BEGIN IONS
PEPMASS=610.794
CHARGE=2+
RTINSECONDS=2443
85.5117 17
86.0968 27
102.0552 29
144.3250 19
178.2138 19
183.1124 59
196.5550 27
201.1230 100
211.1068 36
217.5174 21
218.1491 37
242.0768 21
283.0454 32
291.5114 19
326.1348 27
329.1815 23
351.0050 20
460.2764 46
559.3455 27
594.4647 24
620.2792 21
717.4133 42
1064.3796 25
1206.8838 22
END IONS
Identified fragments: 86.0968 = imm(L/I); 102.0552 = a1; 201.1230 = a2; 211.1068 = b2-H2O; 218.1491 = y2; 326.1348 = b3-H2O; 329.1815 = y3-H2O; 460.2764 = y4; 559.3455 = y5; 717.4133 = y7
Peptide: EVDC[Carbamidomethyl]GTVLEAK
How sure: 90%
Modifications: carbamidomethylation on C4; Share of listed intensity explained: 53%; Cleavages seen: 4 of 10; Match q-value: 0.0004; Taxon: Sparus aurata; Residues whose order the peaks leave open: E1-C4, G5-T6, L8-E9, A10-K11

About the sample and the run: Derived from Sparus aurata. Conditions of this sample: material: liver; trial: net handling; time: 45 days. Enzyme: trypsin. Mass spectrometer used: Q Exactive.